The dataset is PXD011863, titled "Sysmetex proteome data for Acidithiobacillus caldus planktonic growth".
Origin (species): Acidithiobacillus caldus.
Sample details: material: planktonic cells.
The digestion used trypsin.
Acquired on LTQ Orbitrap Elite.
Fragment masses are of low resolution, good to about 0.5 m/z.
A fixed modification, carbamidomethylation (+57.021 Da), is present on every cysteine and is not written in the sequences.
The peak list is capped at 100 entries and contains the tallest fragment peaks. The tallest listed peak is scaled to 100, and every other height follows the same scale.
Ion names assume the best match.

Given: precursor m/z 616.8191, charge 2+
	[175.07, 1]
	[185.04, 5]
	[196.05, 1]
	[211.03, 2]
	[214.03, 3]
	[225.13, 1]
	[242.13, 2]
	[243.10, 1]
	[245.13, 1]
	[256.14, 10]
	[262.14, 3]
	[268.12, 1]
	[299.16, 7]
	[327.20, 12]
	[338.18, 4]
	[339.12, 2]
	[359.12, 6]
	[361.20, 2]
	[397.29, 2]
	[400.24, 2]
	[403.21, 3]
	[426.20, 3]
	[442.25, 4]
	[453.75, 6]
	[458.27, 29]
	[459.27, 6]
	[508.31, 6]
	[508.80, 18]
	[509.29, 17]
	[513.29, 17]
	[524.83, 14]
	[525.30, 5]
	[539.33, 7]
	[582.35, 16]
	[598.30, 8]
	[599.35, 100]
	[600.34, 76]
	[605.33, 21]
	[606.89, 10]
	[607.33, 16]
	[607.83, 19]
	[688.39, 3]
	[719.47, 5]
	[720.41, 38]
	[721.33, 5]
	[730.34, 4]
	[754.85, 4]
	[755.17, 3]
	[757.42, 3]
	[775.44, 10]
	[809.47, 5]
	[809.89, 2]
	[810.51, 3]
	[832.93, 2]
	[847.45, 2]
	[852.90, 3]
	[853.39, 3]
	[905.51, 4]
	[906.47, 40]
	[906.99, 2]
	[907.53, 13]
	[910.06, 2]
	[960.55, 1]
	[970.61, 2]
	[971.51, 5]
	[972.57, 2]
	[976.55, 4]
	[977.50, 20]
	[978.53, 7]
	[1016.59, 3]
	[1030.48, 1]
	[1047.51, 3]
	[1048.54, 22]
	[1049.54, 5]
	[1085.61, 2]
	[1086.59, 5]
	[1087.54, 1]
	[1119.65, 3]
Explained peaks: 262.14 y2 +DK | 361.20 y3 +V | 458.27 y4 +P | 605.33 y5 +F | 720.41 y6 +N[Deamidated] | 906.47 y7 +W | 453.75 y7^2 | 977.50 y8 +A | 1048.54 y9 +A | 524.83 y9^2 | 1119.65 y10 +A | 185.04 b2 +LA | 256.14 b3 +A | 327.20 b4 +A | 513.29 b5 +W | 775.44 b7 +N[Deamidated]F | 971.51 b9 +PV | 1086.59 b10 +D | 1030.48 y9-H2O | 757.42 b7-H2O | 299.16 a4 | 607.83 prec-H2O^2 | 459.27 y4 M+1 | 721.33 y6 M+1 | 972.57 b9 M+1 | 978.53 y8 M+1 | 1049.54 y9 M+1 | 1087.54 b10 M+1
Likeliest peptide: LAAAWN[Deamidated]FPVDK, 99%
Modifications: deamidation on N6; Chemical formula: C59H85N13O16; Calculated mass: 1231.6237 Da; Bond coverage: 10 of 10; Source protein: Ferritin (BAE27_14090, A0A1E7YYQ1); Protein positions: 129-139; Protein's organism: Acidithiobacillus caldus; Observed mass: 1231.624 Da; Order taken from the database: none